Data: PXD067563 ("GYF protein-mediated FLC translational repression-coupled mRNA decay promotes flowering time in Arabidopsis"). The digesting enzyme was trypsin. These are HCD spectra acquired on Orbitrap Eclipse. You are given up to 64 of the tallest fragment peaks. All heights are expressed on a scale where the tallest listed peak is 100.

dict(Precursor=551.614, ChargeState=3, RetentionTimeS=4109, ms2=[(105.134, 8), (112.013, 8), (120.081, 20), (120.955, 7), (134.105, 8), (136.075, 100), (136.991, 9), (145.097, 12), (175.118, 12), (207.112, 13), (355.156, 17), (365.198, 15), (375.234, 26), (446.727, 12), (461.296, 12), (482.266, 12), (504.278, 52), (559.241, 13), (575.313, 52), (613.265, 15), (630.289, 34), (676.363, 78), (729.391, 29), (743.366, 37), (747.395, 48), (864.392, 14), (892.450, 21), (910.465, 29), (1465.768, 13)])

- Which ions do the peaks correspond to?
  - y1, 175.118
- y3, 375.234
- y4, 504.278
- y5, 575.313
- y6, 676.363
- y7, 747.395
- y8, 910.465
- b5, 559.241
- b6, 630.289
- b7, 743.366
- y7-H2O, 729.391
- y7-H2O(2+), 365.198
- y8-H2O, 892.450
- y8-H2O(2+), 446.727
- b6-NH3, 613.265
- F immonium, 120.081
- Y immonium, 136.075

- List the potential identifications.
  FGPEQALYATAESLR
Probability: 99%